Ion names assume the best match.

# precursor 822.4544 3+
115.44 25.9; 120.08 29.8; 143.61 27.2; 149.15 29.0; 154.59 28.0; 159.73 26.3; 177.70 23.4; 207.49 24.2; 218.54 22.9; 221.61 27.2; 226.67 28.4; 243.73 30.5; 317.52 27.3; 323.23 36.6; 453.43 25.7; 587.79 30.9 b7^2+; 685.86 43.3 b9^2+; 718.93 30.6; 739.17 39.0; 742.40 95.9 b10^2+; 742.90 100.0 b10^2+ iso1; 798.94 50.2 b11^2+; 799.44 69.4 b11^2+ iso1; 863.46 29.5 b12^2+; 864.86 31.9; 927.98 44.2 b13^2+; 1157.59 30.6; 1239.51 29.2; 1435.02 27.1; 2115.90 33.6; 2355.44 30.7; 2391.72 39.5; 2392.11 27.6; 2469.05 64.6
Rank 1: (+304.21)-AWRDPDEPVLLEEPVVLAL (confidence 90%)
Elemental formula: C108[13C]7H182N24[15N]2O33
Intensity explained: 37%
Bond coverage: 6 of 18
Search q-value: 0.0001
Taxon: Homo sapiens
Precursor neutral mass: 2464.341 Da
Residues whose order the peaks leave open: A1-E7, P8-V9, P14-L19

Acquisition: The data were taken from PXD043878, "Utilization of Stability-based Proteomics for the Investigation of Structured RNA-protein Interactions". The sample was prepared from Homo sapiens. Conditions of this sample: strain: LNCaP; material: nuclear lysate. Cleavage enzyme: trypsin. Acquisition: HCD on Orbitrap Exploris 480.